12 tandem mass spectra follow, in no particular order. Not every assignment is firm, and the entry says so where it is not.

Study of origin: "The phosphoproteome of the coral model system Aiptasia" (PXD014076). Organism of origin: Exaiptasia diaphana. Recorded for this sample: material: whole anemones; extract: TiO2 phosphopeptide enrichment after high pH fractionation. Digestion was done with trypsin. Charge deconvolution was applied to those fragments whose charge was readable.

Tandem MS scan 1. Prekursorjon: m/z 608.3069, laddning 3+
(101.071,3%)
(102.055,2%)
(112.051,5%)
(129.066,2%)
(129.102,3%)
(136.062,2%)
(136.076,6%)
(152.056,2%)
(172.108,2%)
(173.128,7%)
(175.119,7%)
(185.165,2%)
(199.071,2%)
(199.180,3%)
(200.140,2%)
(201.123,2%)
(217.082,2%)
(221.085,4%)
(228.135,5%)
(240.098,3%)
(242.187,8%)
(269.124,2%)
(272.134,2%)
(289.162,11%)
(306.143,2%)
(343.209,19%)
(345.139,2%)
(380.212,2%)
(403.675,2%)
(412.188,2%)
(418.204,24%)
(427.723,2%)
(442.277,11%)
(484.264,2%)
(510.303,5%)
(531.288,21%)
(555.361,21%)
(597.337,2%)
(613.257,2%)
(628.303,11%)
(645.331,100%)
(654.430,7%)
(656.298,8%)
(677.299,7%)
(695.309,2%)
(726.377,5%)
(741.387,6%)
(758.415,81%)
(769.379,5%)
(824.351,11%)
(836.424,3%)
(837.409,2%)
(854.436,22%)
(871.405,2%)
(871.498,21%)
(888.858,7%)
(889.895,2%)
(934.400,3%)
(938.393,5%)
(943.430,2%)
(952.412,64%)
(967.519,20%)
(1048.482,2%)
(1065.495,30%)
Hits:
#1 KLS(ph)QASEQIINLENR (95%)
#2 KLSQAS(ph)EQIINLENR (5%)
The doubt is over which residue is modified.
Modifications: phosphorylation on S3 | Molecular formula: C73H128N23O29P | Calculated mass: 1821.8986 Da | Error: +0.2 ppm | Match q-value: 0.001 | Precursor neutral mass: 1821.899 Da
Ions assigned for the leading candidate:
101.071: Q immonium
102.055: E immonium
175.119: y1
199.071: int SE-18
200.140: int IN-28
217.082: int SE
228.135: int IN
242.187: b2
269.124: b4(2+)
272.134: y2-17
289.162: y2
345.139: int SEQ
403.675: b7-18(2+)
418.204: y3
427.723: b8-98(2+)
484.264: b9-98(2+)
510.303: b5-98
531.288: y4
597.337: b6-98
628.303: y5-17
645.331: y5
677.299: b6-18
695.309: b6
726.377: b7-98
741.387: y6-17
758.415: y6
824.351: b7
854.436: b8-98
871.498: y7
934.400: b8-18
952.412: b8
967.519: b9-98
1065.495: b9

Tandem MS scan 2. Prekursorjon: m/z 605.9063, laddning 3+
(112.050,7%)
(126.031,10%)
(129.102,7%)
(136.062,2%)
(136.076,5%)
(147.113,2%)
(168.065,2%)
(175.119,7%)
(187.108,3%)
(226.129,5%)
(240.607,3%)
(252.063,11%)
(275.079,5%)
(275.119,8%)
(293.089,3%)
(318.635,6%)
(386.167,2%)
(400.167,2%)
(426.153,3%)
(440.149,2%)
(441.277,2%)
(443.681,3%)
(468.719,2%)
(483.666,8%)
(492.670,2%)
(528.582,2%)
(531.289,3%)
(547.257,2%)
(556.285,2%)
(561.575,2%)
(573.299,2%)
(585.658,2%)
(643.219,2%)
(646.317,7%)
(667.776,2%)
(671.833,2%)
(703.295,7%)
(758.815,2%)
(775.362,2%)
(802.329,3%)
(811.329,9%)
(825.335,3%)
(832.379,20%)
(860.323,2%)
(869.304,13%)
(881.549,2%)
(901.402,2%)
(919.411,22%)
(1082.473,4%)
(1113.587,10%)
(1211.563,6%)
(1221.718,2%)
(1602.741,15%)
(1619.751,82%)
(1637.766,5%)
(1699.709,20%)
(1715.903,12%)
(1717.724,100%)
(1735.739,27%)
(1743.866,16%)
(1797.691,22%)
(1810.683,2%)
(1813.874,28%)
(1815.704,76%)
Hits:
#1 RRS(ph)S(ph)SYSGEDNIER (75%)
#2 RRS(ph)SS(ph)YSGEDNIER (15%)
#3 RRSS(ph)S(ph)YSGEDNIER (5%)
The doubt is over which residue is modified.
Precursor neutral mass: 1814.697 Da
Ions assigned for the leading candidate:
136.076: Y immonium
175.119: y1
240.607: b3(2+)
275.119: b4-98(2+)
318.635: b5-98(2+)
400.167: b6-98(2+)
440.149: b6-18(2+)
443.681: b7-98(2+)
483.666: b7-18(2+)
492.670: b7(2+)
531.289: y4
643.219: b10(2+)
646.317: y5
775.362: y6
832.379: y7
901.402: y8-18
919.411: y8
1082.473: y9
1815.704: precursor

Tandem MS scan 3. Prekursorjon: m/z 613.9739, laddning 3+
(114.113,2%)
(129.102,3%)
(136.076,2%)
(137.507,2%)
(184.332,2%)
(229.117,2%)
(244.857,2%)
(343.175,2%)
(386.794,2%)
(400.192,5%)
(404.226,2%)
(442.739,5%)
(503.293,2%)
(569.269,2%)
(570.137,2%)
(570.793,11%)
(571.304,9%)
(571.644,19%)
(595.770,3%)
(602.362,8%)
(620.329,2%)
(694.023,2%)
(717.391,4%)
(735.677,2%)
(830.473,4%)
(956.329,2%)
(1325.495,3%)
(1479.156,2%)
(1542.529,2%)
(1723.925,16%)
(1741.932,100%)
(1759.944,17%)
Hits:
#1 S(ph)RSSRENILDVVATGR (35%)
#2 SRSS(ph)RENILDVVATGR (30%)
#3 SRS(ph)SRENILDVVATGR (20%)
The doubt is over which residue is modified.
Precursor neutral mass: 1838.900 Da
Ions assigned for the leading candidate:
343.175: b6-98(2+)
400.192: b4-98
404.226: y4
503.293: y5
570.793: b10-98(2+)
571.304: b10-98(2+) isotope
602.362: y6
620.329: b11-98(2+)
717.391: y7
830.473: y8

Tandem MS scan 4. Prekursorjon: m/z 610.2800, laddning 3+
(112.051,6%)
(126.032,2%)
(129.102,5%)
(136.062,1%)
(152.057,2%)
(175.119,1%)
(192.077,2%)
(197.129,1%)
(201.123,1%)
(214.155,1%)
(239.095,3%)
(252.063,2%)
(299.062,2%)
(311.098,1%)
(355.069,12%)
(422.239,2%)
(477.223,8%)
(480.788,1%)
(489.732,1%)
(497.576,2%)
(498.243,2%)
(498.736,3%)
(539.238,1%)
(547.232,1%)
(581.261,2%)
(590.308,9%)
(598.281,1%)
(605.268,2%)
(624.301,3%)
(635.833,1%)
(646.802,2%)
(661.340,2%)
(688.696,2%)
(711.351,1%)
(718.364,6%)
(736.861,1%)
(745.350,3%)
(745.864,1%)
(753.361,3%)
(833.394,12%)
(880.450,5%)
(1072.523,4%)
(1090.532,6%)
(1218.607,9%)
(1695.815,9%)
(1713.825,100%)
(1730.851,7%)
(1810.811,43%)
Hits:
#1 QLS(ph)KSDEKDGALGNMR (90%)
#2 QLSKS(ph)DEKDGALGNMR (10%)
The doubt is over which residue is modified.
Modifications: phosphorylation on S3 | Molecular formula: C70H122N23O30PS | Calculated mass: 1827.8186 Da | Error: -0.2 ppm | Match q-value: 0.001 | Precursor neutral mass: 1827.818 Da
Ions assigned for the leading candidate:
175.119: y1
214.155: a2
477.223: y4
547.232: b9-18(2+)
590.308: y5
646.802: y12(2+)
661.340: y6
718.364: y7
745.350: y14-98(2+)
745.864: y14-98(2+) isotope
833.394: y8
1072.523: y10-18
1090.532: y10

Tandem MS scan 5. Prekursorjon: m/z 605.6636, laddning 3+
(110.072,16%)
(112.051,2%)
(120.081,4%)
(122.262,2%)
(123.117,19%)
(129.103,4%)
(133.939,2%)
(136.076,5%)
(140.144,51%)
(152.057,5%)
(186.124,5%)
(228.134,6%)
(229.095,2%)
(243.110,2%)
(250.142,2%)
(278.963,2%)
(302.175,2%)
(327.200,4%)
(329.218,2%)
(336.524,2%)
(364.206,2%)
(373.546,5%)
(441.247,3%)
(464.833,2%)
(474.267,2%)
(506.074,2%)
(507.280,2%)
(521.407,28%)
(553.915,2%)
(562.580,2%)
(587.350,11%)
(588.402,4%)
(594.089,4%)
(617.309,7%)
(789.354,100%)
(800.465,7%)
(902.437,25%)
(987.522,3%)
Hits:
#1 RFPSEGDLLNVLNNVK (90%)
Modifications: none | Molecular formula: C80H131N23O25 | Calculated mass: 1813.9686 Da | Error: +0.2 ppm | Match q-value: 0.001 | Precursor neutral mass: 1813.969 Da
Ions assigned:
120.081: F immonium
129.103: y1-18
228.134: int LN
229.095: int NN
327.200: int LNV
441.247: int NVLN
474.267: y4
587.350: y5
617.309: b5
789.354: b7
800.465: y7
902.437: b8

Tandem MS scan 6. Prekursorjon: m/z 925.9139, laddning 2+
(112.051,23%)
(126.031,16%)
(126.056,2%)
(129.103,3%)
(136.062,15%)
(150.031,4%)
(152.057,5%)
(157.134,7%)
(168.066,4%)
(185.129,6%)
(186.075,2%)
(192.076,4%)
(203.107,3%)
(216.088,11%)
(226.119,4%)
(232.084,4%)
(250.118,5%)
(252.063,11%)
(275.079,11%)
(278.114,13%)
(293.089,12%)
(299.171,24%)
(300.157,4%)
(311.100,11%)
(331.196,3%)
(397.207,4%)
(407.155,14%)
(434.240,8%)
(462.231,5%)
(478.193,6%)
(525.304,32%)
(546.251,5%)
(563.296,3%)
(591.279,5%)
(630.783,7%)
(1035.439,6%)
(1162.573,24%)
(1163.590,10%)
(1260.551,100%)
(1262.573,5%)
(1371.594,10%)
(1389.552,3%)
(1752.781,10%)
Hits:
#1 AINYEPQLDDS(ph)PPPSK (90%)
Modifications: phosphorylation on S11 | Molecular formula: C78H120N19O31P | Calculated mass: 1849.8135 Da | Error: -0.2 ppm | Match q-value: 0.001 | Precursor neutral mass: 1849.813 Da
Ions assigned:
129.103: y1-18
157.134: a2
185.129: b2
226.119: int PQ
250.118: int NY-28
278.114: int NY
299.171: b3
331.196: y3
407.155: int NYE
434.240: a4
462.231: b4
525.304: y5
591.279: b5
630.783: y11(2+)
1035.439: y9
1162.573: y11-98
1163.590: y11-98 isotope
1260.551: y11
1371.594: y12-18

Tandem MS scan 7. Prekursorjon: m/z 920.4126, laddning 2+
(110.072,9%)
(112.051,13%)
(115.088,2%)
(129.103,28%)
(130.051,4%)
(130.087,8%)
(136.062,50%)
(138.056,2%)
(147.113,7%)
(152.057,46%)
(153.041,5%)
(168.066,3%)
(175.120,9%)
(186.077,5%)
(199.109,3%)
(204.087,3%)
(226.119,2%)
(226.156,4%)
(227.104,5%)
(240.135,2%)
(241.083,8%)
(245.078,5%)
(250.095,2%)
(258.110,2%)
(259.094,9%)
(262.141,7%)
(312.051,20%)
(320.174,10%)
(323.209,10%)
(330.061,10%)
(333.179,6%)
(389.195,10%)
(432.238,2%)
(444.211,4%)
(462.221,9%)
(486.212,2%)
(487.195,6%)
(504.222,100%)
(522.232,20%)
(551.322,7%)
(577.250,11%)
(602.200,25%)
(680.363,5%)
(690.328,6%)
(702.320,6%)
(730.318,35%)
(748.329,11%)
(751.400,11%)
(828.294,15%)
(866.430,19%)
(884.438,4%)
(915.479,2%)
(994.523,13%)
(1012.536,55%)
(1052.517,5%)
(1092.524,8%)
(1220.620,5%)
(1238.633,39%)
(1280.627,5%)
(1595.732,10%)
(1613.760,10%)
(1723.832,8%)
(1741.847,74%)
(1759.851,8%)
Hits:
#1 RYS(ph)DPEPPKLDEADK (99%)
Modifications: phosphorylation on S3 | Molecular formula: C76H119N20O31P | Calculated mass: 1838.8088 Da | Error: +1.0 ppm | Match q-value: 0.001 | Precursor neutral mass: 1838.811 Da
Ions assigned:
129.103: y1-18
130.087: y1-17
147.113: y1
199.109: int PE-28
226.156: int PK
227.104: int PE
245.078: int DE
262.141: y2
320.174: b2
323.209: int PPK
333.179: y3
389.195: b3-98
444.211: y4-18
462.221: y4
504.222: b4-98
551.322: int PPKLD
577.250: y5
602.200: b4
680.363: int PPKLDE
690.328: y6
730.318: b6-98
828.294: b6
915.479: y8
994.523: y9-18
1012.536: y9
1052.517: b9-98
1220.620: y11-18
1238.633: y11
1280.627: b11-98
1595.732: b14-98

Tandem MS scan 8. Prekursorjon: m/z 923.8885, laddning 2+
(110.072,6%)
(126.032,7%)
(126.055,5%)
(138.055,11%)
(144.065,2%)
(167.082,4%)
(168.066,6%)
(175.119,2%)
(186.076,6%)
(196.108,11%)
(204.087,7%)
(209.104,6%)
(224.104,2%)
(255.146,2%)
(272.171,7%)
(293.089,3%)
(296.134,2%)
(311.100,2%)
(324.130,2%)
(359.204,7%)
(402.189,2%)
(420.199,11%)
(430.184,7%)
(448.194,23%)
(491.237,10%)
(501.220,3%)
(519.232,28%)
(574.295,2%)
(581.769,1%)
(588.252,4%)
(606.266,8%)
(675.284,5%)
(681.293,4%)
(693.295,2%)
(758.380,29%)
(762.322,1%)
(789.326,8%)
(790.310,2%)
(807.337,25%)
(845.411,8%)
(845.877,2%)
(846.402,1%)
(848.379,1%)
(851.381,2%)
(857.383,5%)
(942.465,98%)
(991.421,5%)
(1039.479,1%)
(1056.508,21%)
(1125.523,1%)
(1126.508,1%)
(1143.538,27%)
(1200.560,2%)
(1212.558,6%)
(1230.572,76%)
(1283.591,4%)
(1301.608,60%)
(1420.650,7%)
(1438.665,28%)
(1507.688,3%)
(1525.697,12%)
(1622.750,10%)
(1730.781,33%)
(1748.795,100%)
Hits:
#1 GS(ph)PSHASSNPSPSSQSPR (95%)
Modifications: phosphorylation on S2 | Molecular formula: C70H112N25O32P | Calculated mass: 1845.7643 Da | Error: -1.0 ppm | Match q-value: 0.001 | Precursor neutral mass: 1845.762 Da
Ions assigned:
110.072: H immonium
175.119: y1
209.104: int HA
224.104: b3-98
255.146: y2-17
272.171: y2
296.134: int SHA
359.204: y3
448.194: b5-98
519.232: b6-98
574.295: y5
588.252: b13-98(2+)
606.266: b7-98
693.295: b8-98
758.380: y7
807.337: b9-98
845.411: y8
846.402: y8 isotope
942.465: y9
991.421: b11-98
1039.479: y10-17
1056.508: y10
1125.523: y11-18
1126.508: y11-17
1143.538: y11
1212.558: y12-18
1230.572: y12
1283.591: y13-18
1301.608: y13
1420.650: y14-18
1438.665: y14
1507.688: y15-18
1525.697: y15
1622.750: y16

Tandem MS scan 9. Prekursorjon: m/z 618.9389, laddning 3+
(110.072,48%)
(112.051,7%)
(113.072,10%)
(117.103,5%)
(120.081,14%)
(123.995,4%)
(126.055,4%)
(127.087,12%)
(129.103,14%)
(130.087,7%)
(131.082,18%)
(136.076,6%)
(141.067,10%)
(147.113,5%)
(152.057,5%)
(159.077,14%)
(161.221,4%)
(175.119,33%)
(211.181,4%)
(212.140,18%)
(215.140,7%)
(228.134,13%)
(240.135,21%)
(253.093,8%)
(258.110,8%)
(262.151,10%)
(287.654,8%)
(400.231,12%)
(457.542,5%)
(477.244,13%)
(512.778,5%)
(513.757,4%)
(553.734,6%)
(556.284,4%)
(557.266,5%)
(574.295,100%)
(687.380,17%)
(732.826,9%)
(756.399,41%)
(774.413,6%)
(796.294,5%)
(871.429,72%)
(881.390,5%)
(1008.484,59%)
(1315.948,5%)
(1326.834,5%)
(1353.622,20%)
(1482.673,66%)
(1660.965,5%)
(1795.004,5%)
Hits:
#1 GTVQESFHDS(ph)LPNTSR (99%)
Modifications: phosphorylation on S10 | Molecular formula: C74H116N23O31P | Calculated mass: 1853.7945 Da | Error: +0.2 ppm | Precursor neutral mass: 1853.795 Da
Ions assigned:
110.072: H immonium
120.081: F immonium
131.082: a2
141.067: b2-18
159.077: b2
175.119: y1
228.134: int VQ
240.135: b3-18
253.093: int HD
258.110: int QE
262.151: y2
287.654: y5(2+)
477.244: y4
553.734: y9(2+)
556.284: y5-18
557.266: y5-17
574.295: y5
687.380: y6
756.399: y7-98
871.429: y8-98
1008.484: y9-98

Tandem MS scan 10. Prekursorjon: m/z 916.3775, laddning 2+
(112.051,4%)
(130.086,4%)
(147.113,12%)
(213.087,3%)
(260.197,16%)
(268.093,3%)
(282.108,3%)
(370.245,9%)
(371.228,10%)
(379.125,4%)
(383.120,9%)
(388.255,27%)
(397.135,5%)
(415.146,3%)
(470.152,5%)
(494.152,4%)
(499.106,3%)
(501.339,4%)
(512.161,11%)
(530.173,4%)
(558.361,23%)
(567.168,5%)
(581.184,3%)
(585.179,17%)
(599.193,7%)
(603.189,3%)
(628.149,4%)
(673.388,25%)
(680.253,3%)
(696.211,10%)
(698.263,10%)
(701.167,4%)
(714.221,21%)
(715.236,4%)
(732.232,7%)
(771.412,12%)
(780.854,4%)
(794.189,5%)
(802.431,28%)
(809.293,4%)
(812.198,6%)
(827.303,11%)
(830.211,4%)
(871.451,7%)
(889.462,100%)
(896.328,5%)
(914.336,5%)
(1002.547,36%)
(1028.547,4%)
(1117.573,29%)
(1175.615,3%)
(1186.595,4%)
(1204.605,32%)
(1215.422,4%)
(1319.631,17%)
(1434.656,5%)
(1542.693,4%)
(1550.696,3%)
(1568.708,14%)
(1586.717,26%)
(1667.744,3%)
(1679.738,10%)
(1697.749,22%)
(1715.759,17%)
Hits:
#1 (ac)-ST(ph)SDDSDLSEDGIQLK (45%)
#2 (ac)-STS(ph)DDSDLSEDGIQLK (35%)
#3 (ac)-S(ph)TSDDSDLSEDGIQLK (20%)
The doubt is over which residue is modified.
Precursor neutral mass: 1830.740 Da
Ions assigned for the leading candidate:
130.086: y1-17
147.113: y1
213.087: b2-98
260.197: y2
370.245: y3-18
371.228: y3-17
388.255: y3
415.146: b4-98
499.106: int T(ph)SDD
501.339: y4
530.173: b5-98
558.361: y5
628.149: b5
673.388: y6
732.232: b7-98
802.431: y7
812.198: b7-18
830.211: b7
871.451: y8-18
889.462: y8
1002.547: y9
1117.573: y10
1186.595: y11-18
1204.605: y11
1319.631: y12
1434.656: y13

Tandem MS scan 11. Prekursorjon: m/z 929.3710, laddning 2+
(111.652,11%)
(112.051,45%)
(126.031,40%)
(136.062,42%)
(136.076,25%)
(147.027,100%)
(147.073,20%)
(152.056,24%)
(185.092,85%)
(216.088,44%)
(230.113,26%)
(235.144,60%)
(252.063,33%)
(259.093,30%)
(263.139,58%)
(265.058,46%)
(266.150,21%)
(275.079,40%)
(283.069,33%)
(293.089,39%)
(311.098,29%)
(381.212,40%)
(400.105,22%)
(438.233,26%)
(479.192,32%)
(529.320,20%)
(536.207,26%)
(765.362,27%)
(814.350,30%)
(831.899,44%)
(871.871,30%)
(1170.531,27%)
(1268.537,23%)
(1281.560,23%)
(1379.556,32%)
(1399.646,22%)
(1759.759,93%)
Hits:
#1 YVTQYS(ph)KEENGPVS(ph)P (70%)
#2 YVTQY(ph)SKEENGPVS(ph)P (15%)
The doubt is over which residue is modified.
Precursor neutral mass: 1856.727 Da
Ions assigned for the leading candidate:
136.076: Y immonium
185.092: y2-98
235.144: a2
263.139: b2
265.058: y2-18
283.069: y2
381.212: y4-98
438.233: y5-98
479.192: y4
536.207: y5
1268.537: y11-98
1281.560: b11-98
1379.556: b11

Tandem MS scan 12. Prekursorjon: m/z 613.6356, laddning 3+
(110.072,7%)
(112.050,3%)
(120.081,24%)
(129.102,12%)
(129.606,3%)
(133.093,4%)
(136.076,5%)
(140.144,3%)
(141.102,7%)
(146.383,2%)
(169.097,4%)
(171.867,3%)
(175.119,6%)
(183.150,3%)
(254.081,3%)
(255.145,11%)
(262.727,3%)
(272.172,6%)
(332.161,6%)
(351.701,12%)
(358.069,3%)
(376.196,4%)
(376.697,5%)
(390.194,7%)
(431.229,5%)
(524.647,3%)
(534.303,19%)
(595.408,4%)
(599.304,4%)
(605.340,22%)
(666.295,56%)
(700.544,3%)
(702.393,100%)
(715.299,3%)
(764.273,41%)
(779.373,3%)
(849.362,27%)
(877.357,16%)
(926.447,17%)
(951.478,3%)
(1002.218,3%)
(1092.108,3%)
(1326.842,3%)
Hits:
#1 TRSS(ph)HDLFIPAYVPR (45%)
#2 TRS(ph)SHDLFIPAYVPR (35%)
#3 T(ph)RSSHDLFIPAYVPR (20%)
The doubt is over which residue is modified.
Precursor neutral mass: 1837.885 Da
Ions assigned for the leading candidate:
110.072: H immonium
120.081: F immonium
136.076: Y immonium
141.102: int PA-28
169.097: int PA
175.119: y1
255.145: y2-17
272.172: y2
332.161: int PAY
351.701: y6(2+)
390.194: b7-98(2+)
431.229: int PAYV
534.303: y4
605.340: y5
666.295: b6-98
702.393: y6
764.273: b6
779.373: b7-98
849.362: a7
877.357: b7
926.447: b8-98